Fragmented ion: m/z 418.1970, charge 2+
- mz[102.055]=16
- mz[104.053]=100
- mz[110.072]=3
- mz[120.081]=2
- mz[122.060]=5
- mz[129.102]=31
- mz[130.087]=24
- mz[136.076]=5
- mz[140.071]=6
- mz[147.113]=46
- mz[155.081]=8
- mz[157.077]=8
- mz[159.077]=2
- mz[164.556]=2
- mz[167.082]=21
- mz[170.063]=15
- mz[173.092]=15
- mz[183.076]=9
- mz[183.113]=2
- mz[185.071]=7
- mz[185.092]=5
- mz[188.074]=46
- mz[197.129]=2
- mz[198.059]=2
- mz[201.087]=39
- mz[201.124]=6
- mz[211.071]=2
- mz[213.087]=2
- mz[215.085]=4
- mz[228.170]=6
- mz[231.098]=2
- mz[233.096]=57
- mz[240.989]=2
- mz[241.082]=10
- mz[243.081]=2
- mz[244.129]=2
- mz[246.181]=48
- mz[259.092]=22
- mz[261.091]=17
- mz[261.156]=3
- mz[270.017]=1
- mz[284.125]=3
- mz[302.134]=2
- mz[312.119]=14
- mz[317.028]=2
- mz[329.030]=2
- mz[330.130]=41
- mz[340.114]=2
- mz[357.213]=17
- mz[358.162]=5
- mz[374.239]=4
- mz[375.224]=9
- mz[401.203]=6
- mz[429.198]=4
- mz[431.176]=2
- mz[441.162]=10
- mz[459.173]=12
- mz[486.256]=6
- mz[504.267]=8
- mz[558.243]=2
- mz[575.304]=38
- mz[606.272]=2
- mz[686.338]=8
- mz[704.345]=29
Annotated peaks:
  147.113 y1
  246.181 y2
  375.224 y3
  504.267 y4
  575.304 y5
  704.345 y6
  261.091 b2
  129.102 y1-H2O
  130.087 y1-NH3
  228.170 y2-H2O
  357.213 y3-H2O
  486.256 y4-H2O
  686.338 y6-H2O
  243.081 b2-H2O
  233.096 a2
  173.092 EA-CO internal
  183.076 EA-H2O internal
  201.087 EA internal
  231.098 EE-CO internal
  241.082 EE-H2O internal
  259.092 EE internal
  312.119 EAE-H2O internal
  330.130 EAE internal
  358.162 EEV internal
  429.198 AEEV internal
  459.173 EAEE internal
  102.055 Imm-E
  104.053 Imm-M
Assignment: MEAEEVK (confidence 0.99)
Formula: C34H58N8O14S
Monoisotopic mass: 834.3793 Da
Explained intensity: 77%
Protein match: High mobility group nucleosome-binding domain-containing protein 5 (Hmgn5, Q9JL35)
Position in protein: 92-98
Organism: Mus musculus

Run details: Species sampled: Mus musculus. Digestion was done with trypsin. Note that fragmentation was by HCD.